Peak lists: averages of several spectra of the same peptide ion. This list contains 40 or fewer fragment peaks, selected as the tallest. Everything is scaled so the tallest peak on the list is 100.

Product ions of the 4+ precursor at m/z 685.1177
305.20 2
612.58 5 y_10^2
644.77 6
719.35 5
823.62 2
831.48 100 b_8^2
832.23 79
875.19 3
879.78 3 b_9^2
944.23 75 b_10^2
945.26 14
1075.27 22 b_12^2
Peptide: [iTRAQ8plex]-MK[iTRAQ8plex]PELC[Carbamidomethyl]FFPQYVVPSMR (90%)
Monoisotopic mass: 2736.4415 Da
Matched intensity: 65%
Backbone bonds with an ion: 5 of 16
Species: Arabidopsis thaliana
Stretches of unproven order: M1-F7, Y11-V12, V13-R17

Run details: Taxon: Arabidopsis thaliana. Fragmented using CID. Fragment tolerance: 0.5 m/z.